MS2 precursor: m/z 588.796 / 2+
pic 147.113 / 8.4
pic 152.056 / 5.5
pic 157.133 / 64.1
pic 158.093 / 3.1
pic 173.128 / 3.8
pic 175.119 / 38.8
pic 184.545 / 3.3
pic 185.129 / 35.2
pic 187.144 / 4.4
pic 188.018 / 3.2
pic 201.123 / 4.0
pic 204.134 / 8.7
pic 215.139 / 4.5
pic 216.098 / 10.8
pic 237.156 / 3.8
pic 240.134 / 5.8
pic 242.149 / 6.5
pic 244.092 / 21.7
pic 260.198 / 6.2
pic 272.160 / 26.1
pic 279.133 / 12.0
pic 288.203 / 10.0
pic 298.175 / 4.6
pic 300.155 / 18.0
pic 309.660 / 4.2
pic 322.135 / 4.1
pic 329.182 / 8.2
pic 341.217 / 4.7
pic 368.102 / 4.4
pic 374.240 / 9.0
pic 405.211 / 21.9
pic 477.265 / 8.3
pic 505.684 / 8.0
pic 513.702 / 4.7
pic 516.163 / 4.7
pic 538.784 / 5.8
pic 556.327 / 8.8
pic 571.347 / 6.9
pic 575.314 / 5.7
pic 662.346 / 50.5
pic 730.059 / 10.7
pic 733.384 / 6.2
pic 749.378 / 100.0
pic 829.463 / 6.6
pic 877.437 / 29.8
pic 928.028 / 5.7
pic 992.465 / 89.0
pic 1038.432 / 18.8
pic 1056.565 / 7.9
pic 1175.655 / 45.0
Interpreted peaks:
* 175.119 = y1
* 405.211 = y3
* 575.314 = y5
* 662.346 = y6
* 749.378 = y7
* 877.437 = y8
* 992.465 = y9
* 185.129 = b2
* 300.155 = b3
* 158.093 = y1-NH3
* 157.133 = a2
* 272.160 = a3
* 187.144 = internal-IT-CO
* 215.139 = internal-IT
* 216.098 = internal-QS
* 244.092 = internal-DQ
Best candidate: ALDQSSGITER 99%
Chemical formula: C47H81N15O20
Calculated monoisotopic mass: 1175.5782 Da
Matched intensity: 66%
Cleavages seen: 7 of 10
From protein: Collagen alpha-5(VI) chain (Col6a5, A6H584)
Location: 1794-1804
Organism: Mus musculus
Neutral mass: 1175.577 Da
Residues the ladder does not order: A1-L2, G7-I8, T9-E10

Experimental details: In terms of species, the sample is from Mus musculus. Conditions of this sample: material: RNA pull-down eluate from differentiated neuronal cell lysate; extract: desthiobiotinylated RNA affinity purification. Enzymatic digestion was performed using trypsin. The experiment used Q Exactive HF as its mass spectrometer. Note that fragments of known charge are reported as if singly charged.